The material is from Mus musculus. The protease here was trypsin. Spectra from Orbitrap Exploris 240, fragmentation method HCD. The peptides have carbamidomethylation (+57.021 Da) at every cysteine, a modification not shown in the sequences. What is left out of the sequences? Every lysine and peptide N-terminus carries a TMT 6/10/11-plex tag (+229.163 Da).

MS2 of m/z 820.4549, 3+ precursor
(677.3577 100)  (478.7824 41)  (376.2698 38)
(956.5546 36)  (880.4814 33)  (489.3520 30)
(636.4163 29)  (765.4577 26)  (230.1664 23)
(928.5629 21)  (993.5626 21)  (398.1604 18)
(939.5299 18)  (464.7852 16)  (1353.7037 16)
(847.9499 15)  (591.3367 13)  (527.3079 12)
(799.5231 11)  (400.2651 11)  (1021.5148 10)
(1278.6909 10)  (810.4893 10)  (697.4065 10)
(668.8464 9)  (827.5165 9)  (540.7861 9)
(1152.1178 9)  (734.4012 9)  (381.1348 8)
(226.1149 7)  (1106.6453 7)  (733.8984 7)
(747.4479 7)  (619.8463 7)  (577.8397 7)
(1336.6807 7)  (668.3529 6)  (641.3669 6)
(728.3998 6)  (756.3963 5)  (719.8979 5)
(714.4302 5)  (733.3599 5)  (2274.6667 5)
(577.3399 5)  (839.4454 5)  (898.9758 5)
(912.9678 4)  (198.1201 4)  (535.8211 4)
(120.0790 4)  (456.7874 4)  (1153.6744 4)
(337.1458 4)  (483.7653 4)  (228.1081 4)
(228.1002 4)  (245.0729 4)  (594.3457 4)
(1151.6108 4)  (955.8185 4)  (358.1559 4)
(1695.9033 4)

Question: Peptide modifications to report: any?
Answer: No, nothing to report.

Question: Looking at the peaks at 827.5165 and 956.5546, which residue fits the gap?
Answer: The separation is 129.0381, consistent with glutamate (E) at residue mass 129.0426.

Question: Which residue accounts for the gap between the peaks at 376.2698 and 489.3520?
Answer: The two peaks differ by 113.0822; this matches leucine or isoleucine (L/I), residue mass 113.0841.

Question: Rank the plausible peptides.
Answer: GRISALEPQGDILDEFLK
Confidence: 0.99

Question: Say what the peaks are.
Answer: 120.0790: F immonium, 198.1201: int PQ-CO, 226.1149: int PQ, 230.1664: tag ion, 245.0729: int DE, 358.1559: int LDE, 376.2698: y1, 398.1604: int PQGD, 478.7824: b7^2+, 489.3520: y2, 527.3079: b8^2+, 591.3367: b9^2+, 619.8463: b10^2+, 636.4163: y3, 668.3529: b11-H2O^2+, 668.8464: b11-NH3^2+, 677.3577: b11^2+, 697.4065: b5-NH3, 714.4302: b5, 733.8984: b12^2+, 734.4012: b12^2+ isotope, 747.4479: y4-H2O, 765.4577: y4, 799.5231: a6, 810.4893: b6-NH3, 827.5165: b6, 839.4454: b14-NH3^2+, 847.9499: b14^2+, 880.4814: y5, 928.5629: a7, 939.5299: b7-NH3, 956.5546: b7, 993.5626: y6, 1106.6453: y7, 1278.6909: y9, 1336.6807: b11-NH3, 1353.7037: b11